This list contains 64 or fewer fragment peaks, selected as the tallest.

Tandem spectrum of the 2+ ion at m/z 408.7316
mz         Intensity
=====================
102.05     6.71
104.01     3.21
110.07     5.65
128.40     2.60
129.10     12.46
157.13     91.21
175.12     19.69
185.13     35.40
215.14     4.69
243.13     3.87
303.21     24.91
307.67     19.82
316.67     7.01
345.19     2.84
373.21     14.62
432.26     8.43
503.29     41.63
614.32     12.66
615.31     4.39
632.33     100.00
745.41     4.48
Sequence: ALEAEKR (confident, 99%)
Monoisotopic mass: 815.4501 Da
Precursor mass error: -1.8 ppm
Share of listed intensity explained: 91%
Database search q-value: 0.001
Precursor neutral mass: 815.449 Da
Stretches of unproven order: none
Explained peaks: Imm-E at 102.05, a2 at 157.13, y1 at 175.12, b2 at 185.13, int. LE-CO at 215.14, int. LE at 243.13, y2 at 303.21, y5-H2O²⁺ at 307.67, y5²⁺ at 316.67, y6²⁺ at 373.21, y3 at 432.26, y4 at 503.29, y5-NH3 at 615.31, y5 at 632.33, y6 at 745.41

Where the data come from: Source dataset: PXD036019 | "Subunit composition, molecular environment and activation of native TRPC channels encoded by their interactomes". Species in the dataset: Mus musculus and Rattus norvegicus. The sample was digested using trypsin.